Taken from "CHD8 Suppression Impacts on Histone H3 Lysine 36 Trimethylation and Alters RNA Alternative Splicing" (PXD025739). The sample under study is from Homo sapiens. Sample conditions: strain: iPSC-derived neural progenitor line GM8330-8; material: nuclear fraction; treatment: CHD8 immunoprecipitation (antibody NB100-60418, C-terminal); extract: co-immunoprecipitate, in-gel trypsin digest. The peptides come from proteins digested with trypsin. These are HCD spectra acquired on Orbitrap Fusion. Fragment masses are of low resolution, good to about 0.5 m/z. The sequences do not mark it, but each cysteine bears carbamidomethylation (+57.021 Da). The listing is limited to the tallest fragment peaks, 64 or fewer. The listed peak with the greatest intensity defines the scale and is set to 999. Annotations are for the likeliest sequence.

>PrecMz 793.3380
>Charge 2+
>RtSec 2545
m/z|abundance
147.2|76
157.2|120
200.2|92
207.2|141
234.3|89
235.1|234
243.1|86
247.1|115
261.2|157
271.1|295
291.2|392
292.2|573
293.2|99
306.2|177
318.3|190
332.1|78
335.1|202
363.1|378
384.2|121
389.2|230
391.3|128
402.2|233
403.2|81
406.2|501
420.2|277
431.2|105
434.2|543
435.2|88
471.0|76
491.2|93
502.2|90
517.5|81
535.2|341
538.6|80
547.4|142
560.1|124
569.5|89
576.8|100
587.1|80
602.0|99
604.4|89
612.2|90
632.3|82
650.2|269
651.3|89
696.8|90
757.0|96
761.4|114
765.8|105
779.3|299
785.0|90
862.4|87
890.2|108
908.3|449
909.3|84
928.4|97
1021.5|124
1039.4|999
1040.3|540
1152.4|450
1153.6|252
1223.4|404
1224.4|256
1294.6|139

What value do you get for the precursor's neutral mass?
Applying (m/z − 1.00728) × 2 yields 1584.661 Da.

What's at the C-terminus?
K, lysine.

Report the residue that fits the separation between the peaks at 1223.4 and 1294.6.
That is a gap of 71.2, so it matches alanine (A) (residue mass 71.0).

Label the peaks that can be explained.
y1 147.2
y2 234.3
y3 291.2
y4 420.2
y5 535.2
y6 650.2
y7 779.3
y8 908.3
y9 1039.4
y10 1152.4
y10++ 576.8
y11 1223.4
y11++ 612.2
y12 1294.6
b3 292.2
b4 363.1
b5 434.2
b6 547.4
y4-H2O 402.2
y6-H2O 632.3
a4 335.1
a5 406.2
b5 M+1 435.2
y6 M+1 651.3
y8 M+1 909.3
y9 M+1 1040.3
y10 M+1 1153.6
y11 M+1 1224.4

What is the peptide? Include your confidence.
GAYAAIMEEDDEGSK
Reliability: 99%